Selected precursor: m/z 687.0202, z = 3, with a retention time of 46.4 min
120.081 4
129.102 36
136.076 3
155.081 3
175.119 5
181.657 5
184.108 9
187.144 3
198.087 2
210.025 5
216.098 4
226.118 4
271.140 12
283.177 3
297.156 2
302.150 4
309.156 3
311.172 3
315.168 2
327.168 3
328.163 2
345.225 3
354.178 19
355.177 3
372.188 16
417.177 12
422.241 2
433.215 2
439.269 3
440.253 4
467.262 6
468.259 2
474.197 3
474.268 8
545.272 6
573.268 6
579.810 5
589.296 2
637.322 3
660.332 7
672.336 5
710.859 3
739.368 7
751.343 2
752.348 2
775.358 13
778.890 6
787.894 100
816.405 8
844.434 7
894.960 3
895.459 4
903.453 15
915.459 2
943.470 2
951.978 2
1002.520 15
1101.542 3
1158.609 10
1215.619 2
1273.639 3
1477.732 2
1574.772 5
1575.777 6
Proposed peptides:
  [+57.0215]-VNTIPGFDGVVKDADEAVR (confidence 0.85)
PTMs: carbamidomethylation on the N-terminus
Elemental formula: C89H143N25O31
Precursor mass error: +0.3 ppm
Intensity explained: 80%
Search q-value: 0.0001
From protein: Propionyl-CoA carboxylase alpha chain, mitochondrial (Pcca, Q91ZA3)
Protein positions: 185-203
Precursor neutral mass: 2058.039 Da
Labelled peaks:
ion	m/z
immonium F	120.081
a1	129.102
PG internal	155.081
y1	175.119
NT-H2O internal	198.087
NT internal	216.098
b2	271.140
PGF internal	302.150
KDA internal	315.168
y3	345.225
b3-H2O	354.178
b3	372.188
PGFD internal	417.177
b4-H2O	467.262
PGFDG internal	474.197
y4	474.268
PGFDGV internal	573.268
y11²⁺	579.810
y5	589.296
y12²⁺	637.322
y6	660.332
y13²⁺	710.859
y14²⁺	739.368
y7	775.358
y15-H2O²⁺	778.890
y15²⁺	787.894
y16²⁺	844.434
y17²⁺	894.960
y17²⁺ M+1	895.459
y8	903.453
y18-NH3²⁺	943.470
y18²⁺	951.978
y9	1002.520
y11	1158.609
y12	1273.639
y14	1477.732
y15	1574.772
y15 M+1	1575.777

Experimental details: Sample from Mus musculus. Sample conditions: material: keratinocytes; genotype: Cre-inducible TurboID-MAP3K1 transgenic. Digestion of the proteins employed trypsin. Spectra were recorded on Orbitrap Eclipse using HCD fragmentation.